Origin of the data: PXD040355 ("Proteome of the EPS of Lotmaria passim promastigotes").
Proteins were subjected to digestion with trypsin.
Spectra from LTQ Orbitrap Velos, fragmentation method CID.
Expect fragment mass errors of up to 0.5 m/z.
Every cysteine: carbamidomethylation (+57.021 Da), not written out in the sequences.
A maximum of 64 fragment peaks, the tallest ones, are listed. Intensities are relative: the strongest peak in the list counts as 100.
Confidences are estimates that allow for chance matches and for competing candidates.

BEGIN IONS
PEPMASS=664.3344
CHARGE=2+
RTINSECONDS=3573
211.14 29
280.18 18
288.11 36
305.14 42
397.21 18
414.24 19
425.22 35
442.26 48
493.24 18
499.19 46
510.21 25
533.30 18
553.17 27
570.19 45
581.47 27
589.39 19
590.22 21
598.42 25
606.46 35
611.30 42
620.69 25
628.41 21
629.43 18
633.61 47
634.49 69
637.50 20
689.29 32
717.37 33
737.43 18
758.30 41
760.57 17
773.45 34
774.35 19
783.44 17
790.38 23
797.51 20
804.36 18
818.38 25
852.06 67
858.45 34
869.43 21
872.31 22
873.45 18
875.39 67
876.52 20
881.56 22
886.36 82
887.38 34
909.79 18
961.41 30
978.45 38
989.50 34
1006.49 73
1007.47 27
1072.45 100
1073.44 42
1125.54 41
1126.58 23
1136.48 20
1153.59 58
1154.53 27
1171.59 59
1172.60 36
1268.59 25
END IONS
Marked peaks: 510.21 is y4; 611.30 is y5; 758.30 is y6; 886.36 is y7; 1072.45 is y9; 1171.59 is y10; 442.26 is b4; 570.19 is b5; 717.37 is b6; 818.38 is b7; 875.39 is b8; 1006.49 is b9; 1153.59 is b10; 493.24 is y4-NH3; 869.43 is y7-NH3; 425.22 is b4-NH3; 553.17 is b5-NH3; 1136.48 is b10-NH3; 414.24 is a4; 790.38 is a7; 876.52 is b8 iso1; 887.38 is y7 iso1; 1007.47 is b9 iso1; 1073.44 is y9 iso1; 1172.60 is y10 iso1
Candidates, best first:
  RVGEQFTGMFR (confidence 99%)
Mods: none
Molecular formula: C58H90N18O16S
Calculated monoisotopic mass: 1326.6503 Da
Mass error: +3.0 ppm
Share of listed intensity explained: 48%
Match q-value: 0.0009
Precursor neutral mass: 1326.654 Da
Stretches of unproven order: G3-E4